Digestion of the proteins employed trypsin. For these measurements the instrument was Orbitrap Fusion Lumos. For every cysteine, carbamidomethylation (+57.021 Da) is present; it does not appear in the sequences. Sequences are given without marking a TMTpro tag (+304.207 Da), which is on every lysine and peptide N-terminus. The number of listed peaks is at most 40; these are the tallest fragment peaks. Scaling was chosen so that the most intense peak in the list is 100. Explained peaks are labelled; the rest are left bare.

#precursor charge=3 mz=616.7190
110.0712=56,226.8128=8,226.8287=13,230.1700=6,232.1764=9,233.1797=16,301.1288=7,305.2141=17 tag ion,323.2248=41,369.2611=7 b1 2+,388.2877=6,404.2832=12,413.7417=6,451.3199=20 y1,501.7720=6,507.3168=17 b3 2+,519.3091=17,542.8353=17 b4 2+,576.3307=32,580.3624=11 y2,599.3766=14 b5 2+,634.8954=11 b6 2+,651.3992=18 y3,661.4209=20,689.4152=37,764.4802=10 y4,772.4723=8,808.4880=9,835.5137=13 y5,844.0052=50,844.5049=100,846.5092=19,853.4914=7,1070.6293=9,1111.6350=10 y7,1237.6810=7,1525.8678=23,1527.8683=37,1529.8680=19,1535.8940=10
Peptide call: KFEALAEK (confidence 99%)
Mods: only the fixed ones; Precursor error: +0.7 ppm; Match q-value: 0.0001; Residues whose order the peaks leave open: F2-E3